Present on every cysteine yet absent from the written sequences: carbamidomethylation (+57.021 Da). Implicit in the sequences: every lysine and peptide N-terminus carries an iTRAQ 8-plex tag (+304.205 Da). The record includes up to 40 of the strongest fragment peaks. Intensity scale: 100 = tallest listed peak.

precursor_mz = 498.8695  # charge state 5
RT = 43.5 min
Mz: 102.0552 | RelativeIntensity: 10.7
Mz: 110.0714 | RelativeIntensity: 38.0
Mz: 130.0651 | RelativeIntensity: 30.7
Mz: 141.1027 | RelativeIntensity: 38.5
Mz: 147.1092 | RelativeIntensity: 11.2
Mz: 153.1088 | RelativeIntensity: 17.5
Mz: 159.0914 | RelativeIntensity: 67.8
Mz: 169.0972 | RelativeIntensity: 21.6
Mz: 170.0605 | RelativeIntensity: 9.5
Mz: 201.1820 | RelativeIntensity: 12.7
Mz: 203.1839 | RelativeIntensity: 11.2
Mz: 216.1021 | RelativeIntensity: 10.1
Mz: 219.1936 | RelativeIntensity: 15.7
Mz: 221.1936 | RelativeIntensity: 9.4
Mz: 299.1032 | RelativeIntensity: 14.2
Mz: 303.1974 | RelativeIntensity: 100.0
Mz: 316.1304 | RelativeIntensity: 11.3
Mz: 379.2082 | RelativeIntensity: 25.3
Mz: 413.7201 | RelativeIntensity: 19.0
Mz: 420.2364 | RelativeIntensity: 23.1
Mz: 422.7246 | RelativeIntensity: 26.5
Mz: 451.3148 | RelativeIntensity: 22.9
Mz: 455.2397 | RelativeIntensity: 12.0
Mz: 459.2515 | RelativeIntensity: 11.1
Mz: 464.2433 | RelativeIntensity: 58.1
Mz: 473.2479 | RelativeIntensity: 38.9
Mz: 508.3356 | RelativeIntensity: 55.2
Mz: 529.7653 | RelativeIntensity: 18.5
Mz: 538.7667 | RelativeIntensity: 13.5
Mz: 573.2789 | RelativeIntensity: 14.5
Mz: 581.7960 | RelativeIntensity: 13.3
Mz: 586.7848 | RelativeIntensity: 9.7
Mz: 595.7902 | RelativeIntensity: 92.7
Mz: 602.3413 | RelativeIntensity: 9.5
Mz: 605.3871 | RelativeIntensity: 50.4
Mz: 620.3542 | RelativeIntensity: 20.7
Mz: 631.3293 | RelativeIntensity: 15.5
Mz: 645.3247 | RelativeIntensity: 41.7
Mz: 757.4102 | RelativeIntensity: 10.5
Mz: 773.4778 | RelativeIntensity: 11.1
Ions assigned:
102.0552 imm(E)
110.0714 imm(H)
141.1027 internal PA-CO
159.0914 imm(W)
169.0972 internal PA
303.1974 y3 2+
379.2082 b4 2+
413.7201 b5-H2O 2+
420.2364 b1
422.7246 b5 2+
451.3148 y1
464.2433 b6-H2O 2+
473.2479 b6 2+
508.3356 y2
529.7653 b7-H2O 2+
538.7667 b7 2+
586.7848 b8-H2O 2+
595.7902 b8 2+
602.3413 b3-H2O
605.3871 y3
620.3542 b3
645.3247 b9 2+
757.4102 b4
773.4778 y5
Leading candidate: DVTHSTMNVLWEPAPGK
How sure: 0.99
Mods: only the fixed ones
Precursor error: -3.5 ppm
Intensity explained: 79%
Cleavages seen: 12 of 16
Observed mass: 2489.311 Da
Order not shown by the fragments: V2-T3, L10-E12, P13-A14

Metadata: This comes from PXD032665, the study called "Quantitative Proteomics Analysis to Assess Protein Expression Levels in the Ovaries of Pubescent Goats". Organism(s): Capra hircus. Experimental condition: strain: Anhui white goat; material: ovary; itraq mix: prepubertal and pubertal ovaries. The sample was digested using trypsin. Source instrument: Q Exactive HF.